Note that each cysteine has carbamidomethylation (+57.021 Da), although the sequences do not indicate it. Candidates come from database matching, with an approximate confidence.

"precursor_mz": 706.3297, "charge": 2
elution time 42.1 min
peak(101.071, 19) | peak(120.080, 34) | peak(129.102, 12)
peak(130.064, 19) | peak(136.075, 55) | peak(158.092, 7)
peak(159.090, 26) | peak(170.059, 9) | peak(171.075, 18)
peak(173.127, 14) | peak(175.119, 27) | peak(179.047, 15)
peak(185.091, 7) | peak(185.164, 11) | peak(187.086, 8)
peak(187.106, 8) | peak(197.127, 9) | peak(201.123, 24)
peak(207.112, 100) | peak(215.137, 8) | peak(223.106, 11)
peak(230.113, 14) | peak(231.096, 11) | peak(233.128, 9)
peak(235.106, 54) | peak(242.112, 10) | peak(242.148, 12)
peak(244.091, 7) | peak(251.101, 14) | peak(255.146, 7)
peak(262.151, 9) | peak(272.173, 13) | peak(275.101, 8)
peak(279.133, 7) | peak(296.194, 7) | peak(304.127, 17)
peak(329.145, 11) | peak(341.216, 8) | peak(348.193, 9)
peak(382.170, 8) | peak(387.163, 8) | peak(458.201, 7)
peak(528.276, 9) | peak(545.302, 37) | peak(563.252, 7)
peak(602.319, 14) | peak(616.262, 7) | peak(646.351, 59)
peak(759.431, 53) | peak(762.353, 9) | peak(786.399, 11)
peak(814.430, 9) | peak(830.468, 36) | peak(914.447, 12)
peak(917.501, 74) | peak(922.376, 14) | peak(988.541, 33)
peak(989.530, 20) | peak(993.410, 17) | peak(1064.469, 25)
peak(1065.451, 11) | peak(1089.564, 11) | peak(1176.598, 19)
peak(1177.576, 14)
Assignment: AYLAACAQDLCR
ID confidence: confident, 99%
Formula: C58H94N18O19S2 | Calculated mass: 1410.6384 Da | Error: +4.6 ppm | Cleavages seen: 7 of 11 | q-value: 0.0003 | Precursor neutral mass: 1410.645 Da | Specificity: one end was not made by the enzyme | Order taken from the database: A1-Y2, A7-Q8, D9-C11
Annotated peaks:
m/z 101.071: Q immonium
m/z 136.075: Y immonium
m/z 158.092: y1-NH3
m/z 175.119: y1
m/z 207.112: a2
m/z 235.106: b2
m/z 348.193: b3
m/z 563.252: y4
m/z 762.353: y6
m/z 922.376: y7
m/z 993.410: y8
m/z 1064.469: y9

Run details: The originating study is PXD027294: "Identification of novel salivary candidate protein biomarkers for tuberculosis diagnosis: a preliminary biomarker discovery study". This sample is of Homo sapiens origin. Experimental condition: material: saliva. Peptides were produced with trypsin as the protease. Instrument: Q Exactive (fragmentation by HCD).